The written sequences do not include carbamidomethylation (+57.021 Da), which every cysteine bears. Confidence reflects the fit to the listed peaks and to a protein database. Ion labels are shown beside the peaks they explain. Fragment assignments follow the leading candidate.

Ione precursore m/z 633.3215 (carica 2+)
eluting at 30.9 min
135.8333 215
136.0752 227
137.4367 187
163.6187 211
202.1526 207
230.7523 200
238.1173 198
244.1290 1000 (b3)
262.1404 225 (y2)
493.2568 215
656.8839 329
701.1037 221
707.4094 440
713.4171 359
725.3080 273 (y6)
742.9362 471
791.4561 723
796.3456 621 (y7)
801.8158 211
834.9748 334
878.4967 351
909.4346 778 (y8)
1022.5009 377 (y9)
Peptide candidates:
  SGVIIANFSDDK: 90%
Mods: none
Elemental formula: C55H88N14O20
Monoisotopic mass: 1264.6299 Da
Cleavages seen: 5 of 11
Measured neutral mass: 1264.628 Da

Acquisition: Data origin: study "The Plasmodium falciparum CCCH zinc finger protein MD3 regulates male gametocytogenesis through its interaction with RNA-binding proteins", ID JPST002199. Peptides were produced with trypsin as the protease. The technique used to fragment the peptides was HCD.